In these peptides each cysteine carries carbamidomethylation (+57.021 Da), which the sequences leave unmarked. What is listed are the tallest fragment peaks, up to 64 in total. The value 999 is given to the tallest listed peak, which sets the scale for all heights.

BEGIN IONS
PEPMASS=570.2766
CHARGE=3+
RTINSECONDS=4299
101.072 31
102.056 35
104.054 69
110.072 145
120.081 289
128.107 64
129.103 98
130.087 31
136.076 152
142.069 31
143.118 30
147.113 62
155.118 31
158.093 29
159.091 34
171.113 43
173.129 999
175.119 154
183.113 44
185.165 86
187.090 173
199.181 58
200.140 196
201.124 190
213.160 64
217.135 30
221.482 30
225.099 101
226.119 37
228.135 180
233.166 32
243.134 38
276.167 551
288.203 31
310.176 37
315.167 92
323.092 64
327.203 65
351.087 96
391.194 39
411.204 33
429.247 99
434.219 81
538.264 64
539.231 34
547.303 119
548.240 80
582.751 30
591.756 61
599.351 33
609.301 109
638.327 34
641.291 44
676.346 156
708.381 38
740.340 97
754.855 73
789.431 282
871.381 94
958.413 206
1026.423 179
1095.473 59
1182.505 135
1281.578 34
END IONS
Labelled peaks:
175.12 y1 +R
276.17 y2 +T
391.19 y3 +D
538.26 y4 +F
609.30 y5 +A
740.34 y6 +M
871.38 y7 +M
958.41 y8 +S
1095.47 y9 +H
548.24 y9^2
1182.51 y10 +S
591.76 y10^2
1281.58 y11 +V
641.29 y11^2
754.86 y13^2 +NL
201.12 b2 +SI
315.17 b3 +N
158.09 y1-17
539.23 y9-18^2
582.75 y10-18^2
183.11 b2-18
173.13 a2
185.17 internal LV-28
200.14 internal IN-28
213.16 internal LV
225.10 internal SH
228.14 internal IN
327.20 internal NLV
104.05 imm(M)
110.07 imm(H)
120.08 imm(F)
Proposed peptide: SINLVSHSMMAFDTR (99%)
PTMs: none
Theoretical neutral mass: 1707.8073 Da
Bonds covered: 13 of 14
Observed mass: 1707.808 Da
Residues whose order the peaks leave open: S1-I2

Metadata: Origin (species): Homo sapiens. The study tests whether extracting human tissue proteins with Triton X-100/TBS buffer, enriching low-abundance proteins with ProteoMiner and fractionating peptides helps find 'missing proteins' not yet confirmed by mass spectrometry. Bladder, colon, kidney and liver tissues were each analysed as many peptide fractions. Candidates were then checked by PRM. Proteolysis was carried out with trypsin. The technique used to fragment the peptides was HCD.